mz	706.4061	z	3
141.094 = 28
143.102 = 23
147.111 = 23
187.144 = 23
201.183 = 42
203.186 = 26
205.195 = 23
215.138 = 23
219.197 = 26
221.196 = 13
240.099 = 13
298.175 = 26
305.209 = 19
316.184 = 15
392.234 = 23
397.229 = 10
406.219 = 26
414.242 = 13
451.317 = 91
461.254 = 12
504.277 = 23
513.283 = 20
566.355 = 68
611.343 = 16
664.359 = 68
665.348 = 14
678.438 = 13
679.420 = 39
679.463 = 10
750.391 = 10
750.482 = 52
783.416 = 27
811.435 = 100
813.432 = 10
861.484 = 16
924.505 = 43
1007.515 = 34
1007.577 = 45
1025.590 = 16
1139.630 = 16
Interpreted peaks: 451.317 (y1 +K(itraq8)); 566.355 (y2 +D); 679.420 (y3 +I); 664.359 (b4); 811.435 (b5 +F); 924.505 (b6 +L); 861.484 (y5-NH3); 298.175 (internal TLT-H2O); 316.184 (internal TLT)
Putative peptide: (itraq8)-STGNFLTLTQAIDK(itraq8) (0.90)
Modifications: an iTRAQ 8-plex tag on the N-terminus and an iTRAQ 8-plex tag on K14
Theoretical neutral mass: 2116.1989 Da
Share of listed intensity explained: 41%
Cleavages seen: 6 of 13
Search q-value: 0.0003
Protein match: Leucine--tRNA ligase, cytoplasmic (LARS1, Q9P2J5)
Taxon: Homo sapiens
Measured neutral mass: 2116.196 Da

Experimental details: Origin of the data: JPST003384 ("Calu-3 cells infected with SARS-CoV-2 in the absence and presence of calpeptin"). Source species: Homo sapiens. The sample: strain: Calu-3; material: cells. Digestion was done with trypsin. Spectra were acquired on TripleTOF 5600.